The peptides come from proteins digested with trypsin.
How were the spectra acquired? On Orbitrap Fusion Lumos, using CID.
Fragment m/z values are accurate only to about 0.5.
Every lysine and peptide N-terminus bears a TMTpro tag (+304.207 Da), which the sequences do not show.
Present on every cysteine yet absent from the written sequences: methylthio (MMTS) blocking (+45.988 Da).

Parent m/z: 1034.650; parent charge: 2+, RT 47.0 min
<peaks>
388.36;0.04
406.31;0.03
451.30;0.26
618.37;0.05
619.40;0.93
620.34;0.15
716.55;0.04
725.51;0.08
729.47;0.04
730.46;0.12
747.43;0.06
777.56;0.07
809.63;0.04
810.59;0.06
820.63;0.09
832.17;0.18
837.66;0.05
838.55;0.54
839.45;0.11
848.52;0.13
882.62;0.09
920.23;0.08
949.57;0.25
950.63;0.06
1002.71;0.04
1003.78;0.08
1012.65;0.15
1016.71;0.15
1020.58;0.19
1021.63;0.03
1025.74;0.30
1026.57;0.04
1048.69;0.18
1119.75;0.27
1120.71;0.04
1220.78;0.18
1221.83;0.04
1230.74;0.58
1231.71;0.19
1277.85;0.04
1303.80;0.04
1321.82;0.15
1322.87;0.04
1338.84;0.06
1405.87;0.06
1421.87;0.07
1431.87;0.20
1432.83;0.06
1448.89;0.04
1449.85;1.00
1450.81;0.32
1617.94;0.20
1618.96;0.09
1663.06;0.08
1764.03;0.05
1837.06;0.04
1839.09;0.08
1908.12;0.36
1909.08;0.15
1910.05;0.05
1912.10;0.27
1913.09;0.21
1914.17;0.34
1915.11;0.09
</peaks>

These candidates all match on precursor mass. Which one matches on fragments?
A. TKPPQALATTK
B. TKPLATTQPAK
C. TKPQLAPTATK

Candidate B, TKPLATTQPAK. For the b and y ions, the match counts are 10 for A, 19 for B and 8 for C.

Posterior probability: 0.99
Ions assigned: 406.31 -> b(1), 451.30 -> y(1), 619.40 -> y(3), 620.34 -> y(3) iso1, 725.51 -> b(8)++, 729.47 -> y(4)-H2O, 730.46 -> y(4)-NH3, 747.43 -> y(4), 809.63 -> b(10)++, 810.59 -> a(2), 820.63 -> b(2)-H2O, 832.17 -> y(10)++, 838.55 -> b(2), 839.45 -> b(2) iso1, 848.52 -> y(5), 949.57 -> y(6), 950.63 -> y(6) iso1, 1002.71 -> y(7)-H2O, 1020.58 -> y(7), 1021.63 -> y(7) iso1, 1025.74 -> precursor-H2O++, 1048.69 -> b(4), 1119.75 -> b(5), 1120.71 -> b(5) iso1, 1220.78 -> b(6), 1221.83 -> b(6) iso1, 1230.74 -> y(9), 1231.71 -> y(9) iso1, 1303.80 -> b(7)-H2O, 1321.82 -> b(7), 1322.87 -> b(7) iso1, 1421.87 -> a(8), 1431.87 -> b(8)-H2O, 1449.85 -> b(8), 1450.81 -> b(8) iso1, 1617.94 -> b(10), 1618.96 -> b(10) iso1, 1663.06 -> y(10)